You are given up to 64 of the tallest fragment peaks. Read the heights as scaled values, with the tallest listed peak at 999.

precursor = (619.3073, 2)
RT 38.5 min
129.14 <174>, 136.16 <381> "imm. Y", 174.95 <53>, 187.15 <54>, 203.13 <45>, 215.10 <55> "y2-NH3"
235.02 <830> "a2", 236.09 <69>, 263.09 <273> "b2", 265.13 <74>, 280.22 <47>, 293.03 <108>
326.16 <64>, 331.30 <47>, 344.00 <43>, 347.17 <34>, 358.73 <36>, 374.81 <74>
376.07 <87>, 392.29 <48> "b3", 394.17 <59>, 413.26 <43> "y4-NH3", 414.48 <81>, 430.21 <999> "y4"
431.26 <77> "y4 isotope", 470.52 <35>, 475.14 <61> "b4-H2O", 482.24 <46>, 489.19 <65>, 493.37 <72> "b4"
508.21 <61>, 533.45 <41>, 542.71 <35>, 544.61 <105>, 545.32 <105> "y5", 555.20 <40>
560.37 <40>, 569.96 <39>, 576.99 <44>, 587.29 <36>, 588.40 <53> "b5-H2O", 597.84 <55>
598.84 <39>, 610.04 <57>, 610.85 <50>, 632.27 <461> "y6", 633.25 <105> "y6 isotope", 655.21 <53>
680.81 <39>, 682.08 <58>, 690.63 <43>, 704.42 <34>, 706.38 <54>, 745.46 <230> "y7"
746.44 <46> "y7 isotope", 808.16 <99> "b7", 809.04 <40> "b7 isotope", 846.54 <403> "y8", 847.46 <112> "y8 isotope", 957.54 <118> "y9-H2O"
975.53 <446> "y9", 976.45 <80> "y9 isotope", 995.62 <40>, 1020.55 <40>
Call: VYETLSDPTGR
Chance of being right: 99%
Also possible: none in contention
Modifications: none
Theoretical neutral mass: 1236.5986 Da
Precursor mass error: +1.1 ppm
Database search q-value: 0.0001
Source protein: Manganese catalase (cat, A0A1S1P8D3)
Residues: 166-176
Precursor neutral mass: 1236.600 Da
Stretches of unproven order: V1-Y2, P8-R11

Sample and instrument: Derived from Methylorubrum extorquens PA1. Experimental condition: strain: PA1; material: bacterial cells; setting: in planta (Arabidopsis thaliana phyllosphere). The proteins underwent trypsin digestion. These are HCD spectra acquired on Orbitrap Fusion. MS2 resolution: low (0.5 m/z tolerance).